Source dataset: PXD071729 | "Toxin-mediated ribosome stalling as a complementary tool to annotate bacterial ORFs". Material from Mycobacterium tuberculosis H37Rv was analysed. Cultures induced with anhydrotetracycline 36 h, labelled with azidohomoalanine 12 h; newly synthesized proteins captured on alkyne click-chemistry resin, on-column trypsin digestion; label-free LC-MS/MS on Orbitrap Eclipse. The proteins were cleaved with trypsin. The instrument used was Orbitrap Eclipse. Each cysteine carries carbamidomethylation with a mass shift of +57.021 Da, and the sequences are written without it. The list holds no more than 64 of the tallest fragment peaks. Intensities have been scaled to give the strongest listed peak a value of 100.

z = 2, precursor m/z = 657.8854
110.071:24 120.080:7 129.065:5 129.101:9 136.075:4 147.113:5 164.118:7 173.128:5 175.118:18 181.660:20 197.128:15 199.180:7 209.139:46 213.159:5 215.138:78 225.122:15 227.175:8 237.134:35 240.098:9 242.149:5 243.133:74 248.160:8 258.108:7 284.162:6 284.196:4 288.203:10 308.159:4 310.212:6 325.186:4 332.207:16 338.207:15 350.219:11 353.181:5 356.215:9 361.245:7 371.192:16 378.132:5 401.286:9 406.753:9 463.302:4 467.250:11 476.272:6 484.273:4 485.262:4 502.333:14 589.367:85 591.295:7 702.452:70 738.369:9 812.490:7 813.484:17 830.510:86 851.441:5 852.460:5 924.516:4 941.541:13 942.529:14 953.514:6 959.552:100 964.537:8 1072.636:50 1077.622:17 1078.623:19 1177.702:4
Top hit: ELLEQISTLIR [0.99]
PTMs: none | Monoisotopic mass: 1313.7555 Da | Explained intensity: 69% | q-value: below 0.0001 | Source protein: Conserved protein (Rv2237A, I6XDU8) | Position in protein: 63-73 | Protein's organism: Mycobacterium tuberculosis | Precursor neutral mass: 1313.756 Da | Order not fixed by the main ion series: E1-L2
Assignments: 175.118 -> y1, 199.180 -> int(LL-CO), 215.138 -> a2, 225.122 -> b2-H2O, 227.175 -> int(LL), 240.098 -> int(EQ-H2O), 242.149 -> int(QI), 243.133 -> b2, 258.108 -> int(EQ), 288.203 -> y2, 338.207 -> b3-H2O, 353.181 -> int(LEQ-H2O), 356.215 -> b3, 371.192 -> int(LEQ), 401.286 -> y3, 406.753 -> y7-H2O^2+, 467.250 -> b4-H2O, 484.273 -> int(LLEQ), 485.262 -> b4, 502.333 -> y4, 589.367 -> y5, 702.452 -> y6, 812.490 -> y7-H2O, 813.484 -> y7-NH3, 830.510 -> y7, 941.541 -> y8-H2O, 942.529 -> y8-NH3, 959.552 -> y8, 1072.636 -> y9
Probably mixed in: HVLIIFDDLTK (2+), giving 147.113 -> y1, 237.134 -> b2, 248.160 -> y2, 350.219 -> b3, 361.245 -> y3, 463.302 -> b4, 476.272 -> y4, 591.295 -> y5, 738.369 -> y6, 953.514 -> b8, 964.537 -> y8, 1077.622 -> y9